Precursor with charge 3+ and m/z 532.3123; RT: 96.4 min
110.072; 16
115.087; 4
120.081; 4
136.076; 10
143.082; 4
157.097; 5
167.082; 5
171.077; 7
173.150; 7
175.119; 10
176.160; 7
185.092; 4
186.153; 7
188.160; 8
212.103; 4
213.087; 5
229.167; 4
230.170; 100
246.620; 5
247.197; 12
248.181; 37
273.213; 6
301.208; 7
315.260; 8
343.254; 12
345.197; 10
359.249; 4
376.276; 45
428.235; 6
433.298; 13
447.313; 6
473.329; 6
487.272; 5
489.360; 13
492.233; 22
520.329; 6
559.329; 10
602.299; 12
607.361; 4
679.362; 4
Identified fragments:
376.276 → y1
433.298 → y2
520.329 → y3
607.361 → y4
301.208 → b1
679.362 → b4
359.249 → y1-NH3
273.213 → a1
136.076 → immonium Y
230.170 → tag ion
Peptide: (+229.16)-AYNTVIPSSGK(+229.16)
Reliability: 99%
Monoisotopic mass: 1593.9132 Da
Explained intensity: 43%
Measured neutral mass: 1593.915 Da

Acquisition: Digestion enzyme: trypsin. Fragment spectra were generated by HCD and measured on Q Exactive HF.